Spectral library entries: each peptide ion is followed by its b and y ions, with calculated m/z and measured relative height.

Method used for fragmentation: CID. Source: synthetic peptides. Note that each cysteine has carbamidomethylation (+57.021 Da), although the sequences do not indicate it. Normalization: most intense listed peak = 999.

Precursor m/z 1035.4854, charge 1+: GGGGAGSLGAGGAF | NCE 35
351.166	26	y4
479.225	210	y6
557.268	131	b8
592.309	210	y7
614.289	105	b9
679.341	53	y8
685.326	263	b10
736.362	131	y9
742.348	184	b11
799.369	263	b12
807.400	79	y10
864.421	53	y11
870.406	999	b13
921.442	131	y12

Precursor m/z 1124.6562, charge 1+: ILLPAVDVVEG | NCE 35
508.349	30	b5
607.418	140	b6
617.314	20	y6
688.351	10	y7
722.445	110	b7
785.404	609	y8
821.513	579	b8
898.488	290	y9
920.582	999	b9
1011.572	30	y10
1049.624	979	b10

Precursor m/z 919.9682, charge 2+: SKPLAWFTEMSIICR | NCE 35
335.150	50	y2
426.271	10	b4
448.234	120	y3
497.308	50	b5
561.318	90	y4
596.297	10	b10++
648.350	170	y5
683.388	80	b6
696.355	10	b12++
707.336	20	y11++
752.897	10	b13++
763.878	10	y12++
779.390	180	y6
812.405	999	y13++
830.456	120	b7
832.912	30	b14++
876.452	80	y14++
908.433	130	y7
931.504	40	b8
1009.481	380	y8
1060.546	100	b9
1156.549	579	y9
1191.587	80	b10
1278.619	50	b11
1342.628	549	y10
1391.703	60	b12
1413.665	220	y11
1504.787	50	b13
1526.749	30	y12
1623.802	280	y13
1664.818	30	b14

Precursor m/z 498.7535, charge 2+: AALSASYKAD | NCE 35
205.082	150	y2
256.166	166	b3
292.140	117	y5++
327.658	33	y6++
333.177	117	y3
343.198	183	b4
371.174	67	y7++
396.716	216	b8++
414.235	316	b5
427.716	466	y8++
432.235	233	b9++
463.235	266	y9++
583.272	999	y5
654.309	549	y6
664.330	150	b7
741.341	699	y7
792.425	316	b8
854.425	166	y8
863.462	250	b9

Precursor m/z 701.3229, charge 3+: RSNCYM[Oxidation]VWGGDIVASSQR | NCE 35
303.178	64	y2
358.183	21	b3
380.719	42	y7++
390.210	266	y3
414.660	53	b6++
438.233	85	y8++
464.194	85	b7++
466.743	32	y9++
477.242	457	y4
495.254	64	y10++
518.214	21	b4
548.279	574	y5
557.234	191	b8++
585.745	138	b9++
588.294	138	y11++
614.255	191	b10++
637.828	149	y12++
647.347	797	y6
671.769	468	b11++
681.277	96	b5
711.346	42	y13++
728.311	510	b12++
760.431	128	y7
777.845	797	b13++
792.877	138	y14++
813.364	999	b14++
828.313	138	b6
856.880	659	b15++
872.893	74	y15++
875.458	96	y8
900.396	181	b16++
927.381	213	b7
929.914	85	y16++
932.480	128	y9
964.425	106	b17++
973.430	53	y17++
989.501	159	y10
1113.460	53	b8
1170.482	21	b9
1175.580	85	y11
1227.503	32	b10
1342.530	32	b11

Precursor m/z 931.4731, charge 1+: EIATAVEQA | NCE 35
314.171	20	b3
347.156	20	y3
446.225	50	y4
486.256	70	b5
517.262	20	y5
585.324	250	b6
618.309	120	y6
689.346	90	y7
714.367	290	b7
842.425	999	b8

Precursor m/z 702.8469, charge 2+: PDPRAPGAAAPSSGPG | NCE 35
317.146	20	y4
501.230	300	y6
537.278	30	b5
572.267	70	y7
588.294	50	b13++
596.807	999	y14++
616.805	80	b14++
643.305	20	y8
654.321	30	y15++
665.331	20	b15++
762.389	20	b8
833.426	50	b9
868.416	70	y11
904.464	180	b10
939.453	20	y12
1088.548	10	b12
1175.580	10	b13
1192.607	30	y14
1232.602	40	b14

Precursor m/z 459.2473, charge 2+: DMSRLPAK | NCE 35
147.113	90	y1
218.150	30	y2
247.075	30	b2
315.203	150	y3
336.214	80	y6++
350.676	40	b6++
386.195	20	b7++
401.734	999	y7++
428.287	50	y4
490.208	70	b4
584.388	30	y5
603.292	210	b5
671.420	290	y6
700.345	20	b6
771.382	490	b7

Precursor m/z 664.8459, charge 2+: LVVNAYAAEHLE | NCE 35
213.160	170	b2
261.145	70	y2
312.228	90	b3
398.203	360	y3
416.695	30	y7++
426.271	70	b4
452.214	50	y8++
497.308	330	b5
509.235	80	y9++
527.246	230	y4
534.777	230	b10++
558.770	569	y10++
591.319	300	b11++
598.283	569	y5
608.304	180	y11++
669.320	90	y6
731.409	160	b7
802.446	100	b8
832.384	999	y7
903.421	290	y8
931.488	220	b9
1017.464	549	y9
1068.547	170	b10
1116.532	689	y10
1181.631	160	b11
1215.600	20	y11

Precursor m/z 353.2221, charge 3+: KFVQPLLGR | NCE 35
173.116	50	y3++
175.119	20	y1
229.658	20	y4++
232.140	310	y2
252.152	190	b4++
278.184	749	y5++
300.679	659	b5++
342.214	20	y6++
345.224	999	y3
357.221	509	b6++
375.239	70	b3
413.763	220	b7++
442.274	10	b8++
458.309	80	y4
465.282	30	y8++
503.298	519	b4
555.361	240	y5
600.350	170	b5
713.434	70	b6

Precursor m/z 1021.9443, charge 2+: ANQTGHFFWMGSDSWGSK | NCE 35
291.166	30	y3
415.194	20	b4
472.215	20	b5
477.246	90	y4
564.278	430	y5
609.274	180	b6
679.305	110	y6
740.309	10	b13++
756.342	400	b7
766.337	110	y7
783.825	10	b14++
786.340	100	y13++
814.851	50	y14++
823.358	689	y8
865.375	140	y15++
876.865	10	b15++
903.411	500	b8
905.376	20	b16++
929.404	90	y16++
948.892	70	b17++
954.399	659	y9
986.426	110	y17++
1089.490	420	b9
1140.478	859	y10
1220.531	490	b10
1277.552	110	b11
1287.546	999	y11
1364.584	80	b12
1434.615	809	y12
1479.611	480	b13
1566.643	110	b14
1571.674	230	y13
1628.695	310	y14
1729.743	130	y15
1752.722	130	b15
1809.744	70	b16
1896.776	50	b17

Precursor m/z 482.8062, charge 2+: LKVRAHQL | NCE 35
242.186	210	b2
260.160	60	y2
341.255	20	b3
353.230	70	b6++
362.217	100	y6++
397.219	30	y3
417.259	999	b7++
426.264	599	y7++
468.257	30	y4
497.356	30	b4
568.393	50	b5
624.358	60	y5
705.452	350	b6
723.426	290	y6
851.521	10	y7